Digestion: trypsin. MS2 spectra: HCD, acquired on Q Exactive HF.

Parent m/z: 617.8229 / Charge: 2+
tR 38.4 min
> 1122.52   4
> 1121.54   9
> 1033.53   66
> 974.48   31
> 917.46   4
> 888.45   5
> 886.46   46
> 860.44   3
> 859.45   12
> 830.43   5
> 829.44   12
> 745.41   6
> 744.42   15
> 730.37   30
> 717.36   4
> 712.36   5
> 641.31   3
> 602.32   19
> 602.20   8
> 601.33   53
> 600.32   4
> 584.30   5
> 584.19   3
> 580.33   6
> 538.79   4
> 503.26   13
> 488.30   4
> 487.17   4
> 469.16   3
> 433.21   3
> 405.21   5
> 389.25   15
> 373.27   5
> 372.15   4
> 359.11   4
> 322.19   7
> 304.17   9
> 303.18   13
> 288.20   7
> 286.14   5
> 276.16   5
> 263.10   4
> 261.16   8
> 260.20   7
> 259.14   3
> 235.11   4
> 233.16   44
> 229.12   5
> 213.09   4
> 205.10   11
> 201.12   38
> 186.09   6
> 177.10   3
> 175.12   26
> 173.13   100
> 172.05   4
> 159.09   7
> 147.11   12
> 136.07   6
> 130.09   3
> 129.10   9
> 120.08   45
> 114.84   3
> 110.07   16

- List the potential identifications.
  LFDDGAGADIIK [fairly confident, 95%]

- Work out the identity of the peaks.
  147.11 [y1] | 260.20 [y2] | 744.42 [y8] | 859.45 [y9] | 974.48 [y10] | 1121.54 [y11] | 261.16 [b2] | 129.10 [y1-H2O] | 130.09 [y1-NH3] | 233.16 [a2] | 186.09 [internal-GAG] | 120.08 [immonium F]
Apparently also in the isolation window: TVFGVEPDLTR [z=2] - 175.12 [y1] | 201.12 [b2] | 276.16 [y2] | 389.25 [y3] | 730.37 [y6] | 829.44 [y7] | 886.46 [y8] | 1033.53 [y9]